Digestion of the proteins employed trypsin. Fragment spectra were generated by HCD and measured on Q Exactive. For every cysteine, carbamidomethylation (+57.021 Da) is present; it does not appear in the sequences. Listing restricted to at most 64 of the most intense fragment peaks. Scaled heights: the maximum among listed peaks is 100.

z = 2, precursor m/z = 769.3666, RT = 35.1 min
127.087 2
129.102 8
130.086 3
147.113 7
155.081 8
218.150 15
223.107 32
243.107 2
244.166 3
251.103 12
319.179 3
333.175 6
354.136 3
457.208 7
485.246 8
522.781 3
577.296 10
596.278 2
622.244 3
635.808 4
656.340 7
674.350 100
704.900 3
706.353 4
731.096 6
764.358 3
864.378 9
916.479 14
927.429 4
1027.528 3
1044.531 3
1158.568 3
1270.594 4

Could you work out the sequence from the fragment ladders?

The precursor is at m/z 769.3666, its charge is 2+, and its neutral mass is 1536.719 Da.

For the y series, read from the C-terminus and start from water plus a proton (19.018):
y1 147.113: +128.095 = K
y2 218.150: +71.037 = A
y3 333.175: +115.025 = D
y5 577.296: +244.121 = possibly F + P, or L/I + M (order not shown)
y6 674.350: +97.054 = P
y? 916.479: +242.129 = possibly E + L/I, or K + N (order not shown)
y? 1044.531: +128.052 = Q
y? 1158.568: +114.037 = N
MH+ minus the last y ion: 379.16 = a stretch that the mass alone does not identify

Starting from a proton (1.007), the b series reads from the N-terminus:
b2 251.103: +250.096 = possibly S + Y (order not shown)
b? 622.244: +371.141 = a stretch that the mass alone does not identify
b? 864.378: +242.134 = possibly E + L/I, or K + N (order not shown)

From b 251.103, y 1158.568 and the neutral mass: 129.06 = E

Together the steps give <gap 250.096>ENQ<gap 242.134>P<gap 244.121>DAK, with each open stretch written as its mass.

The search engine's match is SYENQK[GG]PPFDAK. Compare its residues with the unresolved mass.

SY accounts for the 250.096 gap (calc. 250.095).
K[GG] accounts for the 242.134 gap (calc. 242.138).
PF accounts for the 244.121 gap (calc. 244.121).
Whole peptide: calculated 1536.721 Da, measured 1536.719.

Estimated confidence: 0.99
Fragment assignments: 674.350 [y6]; 223.107 [a2]; 218.150 [y2]; 916.479 [y7]; 251.103 [b2]; 577.296 [y5]; 864.378 [b6]; 485.246 [int(NQK[GG])]; 129.102 [y1-H2O]; 656.340 [y6-H2O]; 147.113 [y1]; 457.208 [int(PPFD)]; 333.175 [y3]; 635.808 [y10-NH3++]; 1270.594 [y10-NH3]; 622.244 [b5]; 130.086 [y1-NH3]; 1027.528 [y8-NH3]; 1158.568 [y9]; 1044.531 [y8]; 522.781 [y8++]; 243.107 [int(NQ)]